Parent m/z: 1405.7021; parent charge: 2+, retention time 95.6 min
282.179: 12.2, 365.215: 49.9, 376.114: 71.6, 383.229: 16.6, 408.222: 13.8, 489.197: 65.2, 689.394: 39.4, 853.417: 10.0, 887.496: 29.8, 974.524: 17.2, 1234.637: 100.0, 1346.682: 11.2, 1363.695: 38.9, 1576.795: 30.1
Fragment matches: y3 408.222, y6 689.394, y8 887.496, y9 974.524, y11 1234.637, y12 1363.695, y14 1576.795, b3 376.114, b4 489.197, b8-H2O 853.417, PLA internal 282.179, PLAT internal 383.229
Peptide: (ac)-SDMLPLATYSLNVEPYSPTPALNFK, probability 90%
Calculated monoisotopic mass: 2809.3884 Da | Share of listed intensity explained: 88% | Bonds covered: 9 of 24

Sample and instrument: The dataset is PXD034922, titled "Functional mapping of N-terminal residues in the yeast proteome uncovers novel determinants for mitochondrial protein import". The sample material stems from Saccharomyces cerevisiae. Recorded for this sample: strain: BY4741; material: cells; genotype: NAT3-protein A tagged; treatment: bait Nat3p (NatB); extract: IgG affinity purification of translating ribosomes (sel-TRAP). The digesting enzyme was trypsin. Setup: Q Exactive, HCD.